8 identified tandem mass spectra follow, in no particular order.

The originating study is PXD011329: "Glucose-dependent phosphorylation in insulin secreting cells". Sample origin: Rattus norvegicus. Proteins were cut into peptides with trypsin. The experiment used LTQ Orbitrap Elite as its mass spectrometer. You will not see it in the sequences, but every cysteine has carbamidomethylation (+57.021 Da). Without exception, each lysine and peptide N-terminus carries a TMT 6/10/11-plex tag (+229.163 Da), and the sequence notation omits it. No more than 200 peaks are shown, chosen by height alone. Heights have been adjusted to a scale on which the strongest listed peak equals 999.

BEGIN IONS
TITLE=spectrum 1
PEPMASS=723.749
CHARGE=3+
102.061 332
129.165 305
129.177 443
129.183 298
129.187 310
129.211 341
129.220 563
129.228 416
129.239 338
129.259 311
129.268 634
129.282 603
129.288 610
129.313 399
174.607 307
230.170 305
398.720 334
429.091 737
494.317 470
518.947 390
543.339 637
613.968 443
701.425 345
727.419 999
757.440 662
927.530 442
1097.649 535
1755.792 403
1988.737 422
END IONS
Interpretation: EALVDTLTGILSPVQEVR
P(correct): 90%
Other candidates: -
Fragment matches:
727.419  y6
927.530  y8
1097.649  y10
543.339  b3
757.440  b5
398.720  y7-H2O++

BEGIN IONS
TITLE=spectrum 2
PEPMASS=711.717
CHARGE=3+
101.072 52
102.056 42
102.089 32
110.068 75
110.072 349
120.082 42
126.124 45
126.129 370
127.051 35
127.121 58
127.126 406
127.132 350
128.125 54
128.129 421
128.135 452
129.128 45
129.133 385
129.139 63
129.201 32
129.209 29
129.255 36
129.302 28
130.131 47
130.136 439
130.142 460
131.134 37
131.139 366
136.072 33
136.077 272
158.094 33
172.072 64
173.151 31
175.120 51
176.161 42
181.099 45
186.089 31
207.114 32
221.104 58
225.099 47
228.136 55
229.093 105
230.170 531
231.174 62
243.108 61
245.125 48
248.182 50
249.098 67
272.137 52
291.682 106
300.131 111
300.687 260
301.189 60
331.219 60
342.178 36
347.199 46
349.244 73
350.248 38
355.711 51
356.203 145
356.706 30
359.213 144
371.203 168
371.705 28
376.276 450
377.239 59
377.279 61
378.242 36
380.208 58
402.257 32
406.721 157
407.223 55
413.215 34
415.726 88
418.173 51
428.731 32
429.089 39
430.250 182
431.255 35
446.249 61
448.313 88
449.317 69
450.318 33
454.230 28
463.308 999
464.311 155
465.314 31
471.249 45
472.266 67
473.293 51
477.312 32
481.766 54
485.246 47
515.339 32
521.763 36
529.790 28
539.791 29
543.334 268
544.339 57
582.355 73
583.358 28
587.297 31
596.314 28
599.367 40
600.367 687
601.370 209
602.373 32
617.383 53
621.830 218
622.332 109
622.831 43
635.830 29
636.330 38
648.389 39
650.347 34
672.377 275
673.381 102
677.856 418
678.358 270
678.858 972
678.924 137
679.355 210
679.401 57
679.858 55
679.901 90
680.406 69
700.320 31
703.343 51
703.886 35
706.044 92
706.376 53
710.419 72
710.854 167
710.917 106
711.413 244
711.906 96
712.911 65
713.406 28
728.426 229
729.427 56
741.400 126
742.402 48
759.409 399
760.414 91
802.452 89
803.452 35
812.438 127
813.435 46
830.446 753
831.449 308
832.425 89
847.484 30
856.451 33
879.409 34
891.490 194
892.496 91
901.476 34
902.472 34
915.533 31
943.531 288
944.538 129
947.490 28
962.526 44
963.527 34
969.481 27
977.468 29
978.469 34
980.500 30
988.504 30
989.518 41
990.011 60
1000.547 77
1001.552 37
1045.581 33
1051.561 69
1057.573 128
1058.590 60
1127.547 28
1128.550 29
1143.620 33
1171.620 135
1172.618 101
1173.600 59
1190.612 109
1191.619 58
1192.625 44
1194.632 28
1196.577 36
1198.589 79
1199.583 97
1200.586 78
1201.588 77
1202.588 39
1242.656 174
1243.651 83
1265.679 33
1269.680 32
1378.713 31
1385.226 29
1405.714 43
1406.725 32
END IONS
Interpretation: EAIESAIGGNAYQHSK
P(correct): 99%
Other candidates: -
Fragment matches:
376.276  y1
463.308  y2
600.367  y3
300.687  y3++
728.426  y4
891.490  y5
446.249  y5++
962.526  y6
481.766  y6++
1190.612  y9
359.213  b1
430.250  b2
543.334  b3
672.377  b4
759.409  b5
830.446  b6
943.531  b7
1000.547  b8
1057.573  b9
1171.620  b10
1242.656  b11
1405.714  b12
582.355  y3-H2O
291.682  y3-H2O++
710.419  y4-H2O
355.711  y4-H2O++
356.203  y4-NH3++
587.297  y9-NH3++
741.400  b5-H2O
812.438  b6-H2O
331.219  a1
402.257  a2
515.339  a3
802.452  a6
915.533  a7
1143.620  a10
706.044  prec-NH3+++
158.094  int. NA-CO
172.072  int. GN
186.089  int. NA
225.099  int. HS
228.136  int. IGG
229.093  int. GGN
243.108  int. GNA
300.131  int. GGNA
342.178  int. IGGN
101.072  imm(Q)
102.056  imm(E)
110.072  imm(H)
136.077  imm(Y)
230.170  intact tag
126.124  reporter
126.129  reporter
127.121  reporter
127.126  reporter
127.132  reporter
128.125  reporter
128.129  reporter
128.135  reporter
129.128  reporter
129.133  reporter
129.139  reporter
130.131  reporter
130.136  reporter
130.142  reporter
131.134  reporter
131.139  reporter
231.174  intact tag isotope
301.189  y3++ isotope
356.706  y4-NH3++ isotope
377.279  y1 isotope
431.255  b2 isotope
464.311  y2 isotope
465.314  y2 2nd isotope
544.339  b3 isotope
583.358  y3-H2O isotope
601.370  y3 isotope
602.373  y3 2nd isotope
673.381  b4 isotope
706.376  prec-NH3+++ isotope
729.427  y4 isotope
742.402  b5-H2O isotope
760.414  b5 isotope
803.452  a6 isotope
813.435  b6-H2O isotope
831.449  b6 isotope
892.496  y5 isotope
944.538  b7 isotope
963.527  y6 isotope
1001.552  b8 isotope
1172.618  b10 isotope
1191.619  y9 isotope
1192.625  y9 2nd isotope
1243.651  b11 isotope
1406.725  b12 isotope

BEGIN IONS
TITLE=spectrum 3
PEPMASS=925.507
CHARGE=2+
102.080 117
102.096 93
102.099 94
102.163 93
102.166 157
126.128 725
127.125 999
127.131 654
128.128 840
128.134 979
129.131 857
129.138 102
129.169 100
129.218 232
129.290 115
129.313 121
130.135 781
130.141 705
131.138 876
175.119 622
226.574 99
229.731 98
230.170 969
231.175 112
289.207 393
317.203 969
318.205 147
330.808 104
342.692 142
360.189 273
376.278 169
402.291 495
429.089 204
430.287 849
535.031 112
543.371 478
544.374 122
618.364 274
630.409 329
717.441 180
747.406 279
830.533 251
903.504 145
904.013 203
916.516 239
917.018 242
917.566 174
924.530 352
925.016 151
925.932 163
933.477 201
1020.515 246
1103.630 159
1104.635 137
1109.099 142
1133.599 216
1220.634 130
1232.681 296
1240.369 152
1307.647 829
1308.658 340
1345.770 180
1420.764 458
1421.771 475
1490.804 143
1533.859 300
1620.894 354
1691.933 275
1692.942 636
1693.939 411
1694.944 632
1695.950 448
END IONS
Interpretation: SILSSLSGEELQTTR
P(correct): 99%
Other candidates: -
Fragment matches:
175.119  y1
618.364  y5
747.406  y6
933.477  y8
1020.515  y9
1133.599  y10
1220.634  y11
1307.647  y12
1420.764  y13
317.203  b1
430.287  b2
543.371  b3
630.409  b4
717.441  b5
830.533  b6
917.566  b7
1103.630  b9
1232.681  b10
1345.770  b11
360.189  y3-NH3
289.207  a1
402.291  a2
916.516  prec-H2O++
126.128  reporter
127.125  reporter
127.131  reporter
128.128  reporter
128.134  reporter
129.131  reporter
129.138  reporter
130.135  reporter
130.141  reporter
131.138  reporter
318.205  b1 isotope
544.374  b3 isotope
917.018  prec-H2O++ isotope
1104.635  b9 isotope
1308.658  y12 isotope
1421.771  y13 isotope

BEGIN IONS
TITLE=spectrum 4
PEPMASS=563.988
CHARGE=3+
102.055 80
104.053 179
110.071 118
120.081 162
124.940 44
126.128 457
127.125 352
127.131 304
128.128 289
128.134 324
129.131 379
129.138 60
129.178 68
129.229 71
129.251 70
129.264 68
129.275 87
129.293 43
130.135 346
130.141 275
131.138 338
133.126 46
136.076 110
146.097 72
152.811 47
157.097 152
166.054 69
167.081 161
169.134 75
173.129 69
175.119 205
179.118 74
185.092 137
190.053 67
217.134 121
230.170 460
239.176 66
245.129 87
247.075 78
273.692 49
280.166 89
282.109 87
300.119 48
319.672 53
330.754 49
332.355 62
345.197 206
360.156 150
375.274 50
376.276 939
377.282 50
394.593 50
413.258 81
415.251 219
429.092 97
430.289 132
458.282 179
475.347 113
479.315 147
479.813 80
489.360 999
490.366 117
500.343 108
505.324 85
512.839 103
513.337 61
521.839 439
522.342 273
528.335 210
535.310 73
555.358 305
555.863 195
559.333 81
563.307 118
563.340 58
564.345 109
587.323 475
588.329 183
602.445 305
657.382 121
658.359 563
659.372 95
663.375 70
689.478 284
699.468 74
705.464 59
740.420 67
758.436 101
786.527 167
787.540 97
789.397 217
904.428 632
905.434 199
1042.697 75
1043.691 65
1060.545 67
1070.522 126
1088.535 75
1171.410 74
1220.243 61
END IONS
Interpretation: DIEAMDPSILK
P(correct): 99%
Other candidates: -
Fragment matches:
376.276  y1
489.360  y2
602.445  y3
689.478  y4
786.527  y5
345.197  b1
458.282  b2
587.323  b3
658.359  b4
789.397  b5
904.428  b6
430.289  a2
559.333  a3
157.097  int. PS-CO
167.081  int. PS-H2O
185.092  int. PS
247.075  int. MD
282.109  int. DPS-H2O
300.119  int. DPS
102.055  imm(E)
104.053  imm(M)
230.170  intact tag
126.128  reporter
127.125  reporter
127.131  reporter
128.128  reporter
128.134  reporter
129.131  reporter
129.138  reporter
130.135  reporter
130.141  reporter
131.138  reporter
377.282  y1 isotope
490.366  y2 isotope
588.329  b3 isotope
905.434  b6 isotope

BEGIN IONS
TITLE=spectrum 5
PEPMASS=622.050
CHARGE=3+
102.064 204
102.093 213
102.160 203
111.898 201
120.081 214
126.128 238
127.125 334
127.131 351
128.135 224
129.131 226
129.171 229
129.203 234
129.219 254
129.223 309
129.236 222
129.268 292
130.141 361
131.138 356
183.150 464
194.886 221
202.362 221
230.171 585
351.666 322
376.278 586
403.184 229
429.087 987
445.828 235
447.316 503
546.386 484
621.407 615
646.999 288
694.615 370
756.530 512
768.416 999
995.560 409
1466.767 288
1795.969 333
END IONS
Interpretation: FLYDVQLPIVAK
P(correct): 90%
Other candidates: -
Fragment matches:
376.278  y1
447.316  y2
546.386  y3
756.530  y5
768.416  b4
995.560  b6
120.081  imm(F)
230.171  intact tag
126.128  reporter
127.125  reporter
127.131  reporter
128.135  reporter
129.131  reporter
130.141  reporter
131.138  reporter

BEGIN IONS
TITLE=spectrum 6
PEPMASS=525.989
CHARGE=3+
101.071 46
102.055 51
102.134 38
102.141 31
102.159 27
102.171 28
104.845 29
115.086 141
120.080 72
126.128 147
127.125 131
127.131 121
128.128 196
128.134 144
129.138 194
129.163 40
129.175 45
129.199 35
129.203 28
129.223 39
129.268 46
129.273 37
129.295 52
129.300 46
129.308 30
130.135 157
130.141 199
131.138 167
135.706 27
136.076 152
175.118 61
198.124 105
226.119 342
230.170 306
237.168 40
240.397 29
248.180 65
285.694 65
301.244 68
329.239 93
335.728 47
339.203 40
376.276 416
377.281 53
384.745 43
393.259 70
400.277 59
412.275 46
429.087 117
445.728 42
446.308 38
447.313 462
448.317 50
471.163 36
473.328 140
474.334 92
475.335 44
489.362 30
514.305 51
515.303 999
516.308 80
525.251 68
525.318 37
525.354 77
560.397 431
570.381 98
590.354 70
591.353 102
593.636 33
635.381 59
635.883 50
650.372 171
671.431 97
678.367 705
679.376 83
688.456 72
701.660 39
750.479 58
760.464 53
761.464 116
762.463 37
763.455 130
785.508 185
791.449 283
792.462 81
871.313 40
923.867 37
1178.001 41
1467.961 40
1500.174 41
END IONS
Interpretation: VADYIPQLAK
P(correct): 99%
Other candidates: -
Fragment matches:
376.276  y1
447.313  y2
560.397  y3
688.456  y4
785.508  y5
393.259  y5++
329.239  b1
400.277  b2
515.303  b3
678.367  b4
791.449  b5
671.431  y4-NH3
384.745  y5-NH3++
301.244  a1
650.372  a4
763.455  a5
198.124  int. PQ-CO
226.119  int. PQ
339.203  int. IPQ
101.071  imm(Q)
136.076  imm(Y)
230.170  intact tag
126.128  reporter
127.125  reporter
127.131  reporter
128.128  reporter
128.134  reporter
129.138  reporter
130.135  reporter
130.141  reporter
131.138  reporter
377.281  y1 isotope
448.317  y2 isotope
516.308  b3 isotope
679.376  b4 isotope

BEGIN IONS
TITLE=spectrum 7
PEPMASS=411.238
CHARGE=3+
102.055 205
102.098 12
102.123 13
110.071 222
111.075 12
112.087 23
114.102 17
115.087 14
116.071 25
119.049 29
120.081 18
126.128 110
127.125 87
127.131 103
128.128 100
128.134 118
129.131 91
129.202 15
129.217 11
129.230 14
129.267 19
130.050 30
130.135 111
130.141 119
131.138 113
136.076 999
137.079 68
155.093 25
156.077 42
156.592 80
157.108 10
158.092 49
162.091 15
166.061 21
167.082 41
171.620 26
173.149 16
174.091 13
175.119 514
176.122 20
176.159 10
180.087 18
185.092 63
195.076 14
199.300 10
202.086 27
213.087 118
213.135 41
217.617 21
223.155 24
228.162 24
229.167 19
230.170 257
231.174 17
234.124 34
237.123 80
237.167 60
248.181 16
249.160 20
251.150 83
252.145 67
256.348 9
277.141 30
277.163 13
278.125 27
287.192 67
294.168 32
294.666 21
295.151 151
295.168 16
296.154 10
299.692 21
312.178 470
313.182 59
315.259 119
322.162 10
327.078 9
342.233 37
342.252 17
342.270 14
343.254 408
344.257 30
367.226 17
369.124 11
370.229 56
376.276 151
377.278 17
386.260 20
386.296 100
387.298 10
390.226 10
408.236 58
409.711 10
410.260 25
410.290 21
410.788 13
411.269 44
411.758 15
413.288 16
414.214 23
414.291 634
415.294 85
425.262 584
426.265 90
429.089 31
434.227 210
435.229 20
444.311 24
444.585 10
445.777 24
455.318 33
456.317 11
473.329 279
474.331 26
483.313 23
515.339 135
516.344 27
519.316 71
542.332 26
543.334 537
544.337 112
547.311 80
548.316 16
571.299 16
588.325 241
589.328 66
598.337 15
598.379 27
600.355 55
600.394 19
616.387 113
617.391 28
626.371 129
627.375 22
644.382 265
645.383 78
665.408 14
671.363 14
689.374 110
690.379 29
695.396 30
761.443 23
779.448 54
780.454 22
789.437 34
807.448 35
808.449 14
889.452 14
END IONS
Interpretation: LAETYLHR
P(correct): 99%
Other candidates: -
Fragment matches:
175.119  y1
312.178  y2
156.592  y2++
425.262  y3
213.135  y3++
588.325  y4
689.374  y5
889.452  y7
343.254  b1
414.291  b2
543.334  b3
644.382  b4
807.448  b5
157.108  y1-H2O
158.092  y1-NH3
294.168  y2-H2O
295.151  y2-NH3
408.236  y3-NH3
571.299  y4-NH3
671.363  y5-H2O
626.371  b4-H2O
789.437  b5-H2O
315.259  a1
386.296  a2
515.339  a3
616.387  a4
779.448  a5
223.155  int. LH-CO
251.150  int. LH
414.214  int. YLH
102.055  imm(E)
110.071  imm(H)
112.087  imm(R-NH3)
136.076  imm(Y)
230.170  intact tag
126.128  reporter
127.125  reporter
127.131  reporter
128.128  reporter
128.134  reporter
129.131  reporter
130.135  reporter
130.141  reporter
131.138  reporter
111.075  imm(H) isotope
137.079  imm(Y) isotope
176.122  y1 isotope
231.174  intact tag isotope
296.154  y2-NH3 isotope
313.182  y2 isotope
344.257  b1 isotope
387.298  a2 isotope
415.294  b2 isotope
426.265  y3 isotope
516.344  a3 isotope
544.337  b3 isotope
589.328  y4 isotope
617.391  a4 isotope
627.375  b4-H2O isotope
645.383  b4 isotope
690.379  y5 isotope
780.454  a5 isotope
808.449  b5 isotope

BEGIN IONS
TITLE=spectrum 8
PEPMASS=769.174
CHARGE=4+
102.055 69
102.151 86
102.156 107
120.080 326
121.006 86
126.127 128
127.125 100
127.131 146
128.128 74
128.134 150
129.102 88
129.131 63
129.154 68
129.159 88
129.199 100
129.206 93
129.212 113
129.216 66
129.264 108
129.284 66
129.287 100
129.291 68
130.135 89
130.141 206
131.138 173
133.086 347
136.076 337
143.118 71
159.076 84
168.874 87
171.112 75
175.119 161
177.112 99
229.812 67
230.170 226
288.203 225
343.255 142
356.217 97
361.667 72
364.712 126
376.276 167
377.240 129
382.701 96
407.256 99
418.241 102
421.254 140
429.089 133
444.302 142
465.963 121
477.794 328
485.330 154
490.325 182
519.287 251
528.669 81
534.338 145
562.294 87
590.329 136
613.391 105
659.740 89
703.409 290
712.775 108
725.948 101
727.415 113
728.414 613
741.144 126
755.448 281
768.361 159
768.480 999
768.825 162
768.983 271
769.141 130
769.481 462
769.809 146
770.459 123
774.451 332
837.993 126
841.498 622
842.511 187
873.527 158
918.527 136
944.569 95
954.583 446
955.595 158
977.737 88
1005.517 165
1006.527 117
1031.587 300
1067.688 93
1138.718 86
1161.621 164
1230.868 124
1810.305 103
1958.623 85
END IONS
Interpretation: IAAQDLLLAVATDFQNESAVALATAATR
P(correct): 99%
Other candidates: -
Fragment matches:
175.119  y1
418.241  y4
519.287  y5
590.329  y6
703.409  y7
774.451  y8
873.527  y9
944.569  y10
1031.587  y11
343.255  b1
485.330  b3
613.391  b4
728.414  b5
841.498  b6
954.583  b7
1067.688  b8
1138.718  b9
143.118  int. AV-CO
159.076  int. SA
171.112  int. AV
102.055  imm(E)
120.080  imm(F)
230.170  intact tag
126.127  reporter
127.125  reporter
127.131  reporter
128.128  reporter
128.134  reporter
129.131  reporter
130.135  reporter
130.141  reporter
131.138  reporter
955.595  b7 isotope